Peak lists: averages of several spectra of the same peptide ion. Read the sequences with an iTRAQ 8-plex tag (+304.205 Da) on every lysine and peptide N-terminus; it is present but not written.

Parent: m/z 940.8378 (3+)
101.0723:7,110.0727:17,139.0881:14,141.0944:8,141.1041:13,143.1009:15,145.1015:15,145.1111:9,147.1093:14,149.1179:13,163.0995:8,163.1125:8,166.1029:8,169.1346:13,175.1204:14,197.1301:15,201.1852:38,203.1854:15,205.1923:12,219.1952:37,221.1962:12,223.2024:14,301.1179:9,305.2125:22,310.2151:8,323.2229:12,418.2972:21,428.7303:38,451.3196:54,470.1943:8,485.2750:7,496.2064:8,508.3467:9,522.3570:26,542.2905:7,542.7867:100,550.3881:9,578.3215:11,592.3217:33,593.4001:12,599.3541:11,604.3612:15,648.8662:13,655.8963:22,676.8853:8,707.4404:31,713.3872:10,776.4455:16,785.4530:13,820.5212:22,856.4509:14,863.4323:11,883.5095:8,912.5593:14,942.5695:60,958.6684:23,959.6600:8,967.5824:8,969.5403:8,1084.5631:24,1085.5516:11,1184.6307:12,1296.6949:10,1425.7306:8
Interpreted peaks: 451.32 [y(1)], 522.36 [y(2)], 593.40 [y(3)], 707.44 [y(4)], 820.52 [y(5)], 967.58 [y(6)], 418.30 [b(1)], 604.36 [b(3)], 856.45 [b(5)], 428.73 [b(5)^2], 969.54 [b(6)], 485.28 [b(6)^2], 1084.56 [b(7)], 542.79 [b(7)^2], 592.32 [b(8)^2], 1296.69 [b(9)], 648.87 [b(9)^2], 1425.73 [b(10)], 713.39 [b(10)^2], 863.43 [b(13)^2], 301.12 [int. EGN], 101.07 [immonium Q], 110.07 [immonium H], 305.21 [tag ion], 1085.55 [b(7) M+1]
Leading candidate: LGEHN(deam)IDVLEGNEQFINAAK
Estimated confidence: almost certain
Chemical formula: C110[13C]14H198N32[15N]2O40 | Intensity explained: 49%

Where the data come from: Taxonomy: Escherichia coli. Precursor fragmentation: HCD.